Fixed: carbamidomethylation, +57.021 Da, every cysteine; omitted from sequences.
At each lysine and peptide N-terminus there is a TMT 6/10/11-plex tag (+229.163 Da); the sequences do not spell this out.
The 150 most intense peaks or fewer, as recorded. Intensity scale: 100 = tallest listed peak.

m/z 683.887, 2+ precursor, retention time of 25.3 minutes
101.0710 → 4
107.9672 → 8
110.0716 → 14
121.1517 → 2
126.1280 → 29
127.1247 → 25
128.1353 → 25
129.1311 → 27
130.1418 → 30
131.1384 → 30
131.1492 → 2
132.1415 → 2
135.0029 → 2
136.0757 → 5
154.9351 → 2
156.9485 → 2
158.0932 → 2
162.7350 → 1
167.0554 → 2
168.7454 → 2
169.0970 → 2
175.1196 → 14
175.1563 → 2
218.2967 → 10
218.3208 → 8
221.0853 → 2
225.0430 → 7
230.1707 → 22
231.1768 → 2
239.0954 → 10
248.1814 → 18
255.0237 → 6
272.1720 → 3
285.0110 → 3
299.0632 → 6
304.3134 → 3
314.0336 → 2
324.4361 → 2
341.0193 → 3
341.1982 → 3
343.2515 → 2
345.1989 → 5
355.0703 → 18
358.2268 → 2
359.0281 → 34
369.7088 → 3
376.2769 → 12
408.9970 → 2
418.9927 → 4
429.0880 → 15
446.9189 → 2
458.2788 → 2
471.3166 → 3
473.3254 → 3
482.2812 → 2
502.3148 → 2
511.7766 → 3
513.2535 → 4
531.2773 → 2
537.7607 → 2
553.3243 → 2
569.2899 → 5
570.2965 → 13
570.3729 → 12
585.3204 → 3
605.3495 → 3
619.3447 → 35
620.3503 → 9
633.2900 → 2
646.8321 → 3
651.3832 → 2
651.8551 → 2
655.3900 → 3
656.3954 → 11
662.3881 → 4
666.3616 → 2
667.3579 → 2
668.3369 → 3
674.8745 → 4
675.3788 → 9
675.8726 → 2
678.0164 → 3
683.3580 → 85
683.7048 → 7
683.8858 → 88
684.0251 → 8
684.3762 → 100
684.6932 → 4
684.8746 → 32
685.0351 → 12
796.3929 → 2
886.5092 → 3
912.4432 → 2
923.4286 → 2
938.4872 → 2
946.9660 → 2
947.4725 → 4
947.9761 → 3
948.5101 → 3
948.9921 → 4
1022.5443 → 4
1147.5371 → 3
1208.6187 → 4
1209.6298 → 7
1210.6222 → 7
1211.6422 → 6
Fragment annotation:
175.12 → y1+ +R
482.28 → y4+ +HLG
668.34 → y6+ +GE
796.39 → y7+ +Q
345.20 → b1+ +D
458.28 → b2+ +I
1022.54 → b7+
511.78 → b7++
158.09 → y1-NH3+
674.87 → precursor-H2O++
675.38 → precursor-NH3++
683.89 → precursor++
101.07 → Imm-Q
110.07 → Imm-H
230.17 → intact tag
126.13 → reporter ion
127.12 → reporter ion
128.14 → reporter ion
129.13 → reporter ion
130.14 → reporter ion
131.14 → reporter ion
131.15 → reporter ion
132.14 → reporter ion iso1
231.18 → intact tag iso1
Top hit: DIIQGEHLGR
Confidence: highly likely
Other candidates: none close
Modifications: only the fixed ones
Calculated monoisotopic mass: 1365.7568 Da
Bonds covered: 7 of 9
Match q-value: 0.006
From protein: Tyrosine-protein kinase (Jak1, A6JRN2)
Position in protein: 581-590
Organism: Rattus norvegicus
Residues the ladder does not order: G5-E6, L8-G9

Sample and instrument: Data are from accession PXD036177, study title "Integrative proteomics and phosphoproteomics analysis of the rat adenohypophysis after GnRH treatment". Sample organism: Rattus norvegicus. Recorded for this sample: material: adenohypophysis; multiplexed conditions: negative control and GnRH (gonadorelin) treated. The enzyme used for digestion was trypsin. Acquisition details: instrument Q Exactive HF, fragmentation HCD.